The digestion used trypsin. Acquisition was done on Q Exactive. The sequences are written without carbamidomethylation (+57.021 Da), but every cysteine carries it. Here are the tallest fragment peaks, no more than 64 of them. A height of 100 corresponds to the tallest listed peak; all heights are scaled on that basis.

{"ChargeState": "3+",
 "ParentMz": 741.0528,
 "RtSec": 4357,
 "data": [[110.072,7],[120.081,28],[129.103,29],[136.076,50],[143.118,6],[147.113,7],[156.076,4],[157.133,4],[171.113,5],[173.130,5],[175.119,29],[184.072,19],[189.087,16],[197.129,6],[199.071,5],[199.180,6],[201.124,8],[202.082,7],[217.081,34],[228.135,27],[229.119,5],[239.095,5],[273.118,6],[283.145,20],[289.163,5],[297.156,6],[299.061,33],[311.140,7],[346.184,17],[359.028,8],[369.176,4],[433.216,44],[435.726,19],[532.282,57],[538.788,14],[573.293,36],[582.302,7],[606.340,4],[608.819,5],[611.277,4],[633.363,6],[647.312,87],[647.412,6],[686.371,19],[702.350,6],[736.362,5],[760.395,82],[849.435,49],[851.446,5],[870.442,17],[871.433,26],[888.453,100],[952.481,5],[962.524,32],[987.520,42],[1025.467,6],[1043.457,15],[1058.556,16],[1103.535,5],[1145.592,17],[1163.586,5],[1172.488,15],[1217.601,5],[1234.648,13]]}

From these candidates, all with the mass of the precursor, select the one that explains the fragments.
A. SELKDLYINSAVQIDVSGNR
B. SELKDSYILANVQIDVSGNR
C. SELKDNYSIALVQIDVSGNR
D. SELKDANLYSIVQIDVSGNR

Answer: A, SELKDLYINSAVQIDVSGNR. Matched fragment ions of the b and y series: 20 for A, 12 for B, 13 for C and 12 for D.

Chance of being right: 99%
Peak annotations:
- 175.119: y(1)
- 289.163: y(2)
- 346.184: y(3)
- 433.216: y(4)
- 532.282: y(5)
- 647.312: y(6)
- 760.395: y(7)
- 888.453: y(8)
- 987.520: y(9)
- 1058.556: y(10)
- 1145.592: y(11)
- 217.081: b(2)
- 573.293: b(5)
- 686.371: b(6)
- 849.435: b(7)
- 962.524: b(8)
- 538.788: b(9)++
- 1163.586: b(10)
- 582.302: b(10)++
- 1234.648: b(11)
- 870.442: y(8)-H2O
- 871.433: y(8)-NH3
- 435.726: y(8)-H2O++
- 199.071: b(2)-H2O
- 1217.601: b(11)-NH3
- 608.819: b(11)-H2O++
- 189.087: a(2)
- 143.118: internal AV-CO
- 171.113: internal AV
- 184.072: internal NS-H2O
- 201.124: internal DL-CO
- 202.082: internal NS
- 228.135: internal IN
- 229.119: internal DL
- 273.118: internal NSA
- 136.076: imm Y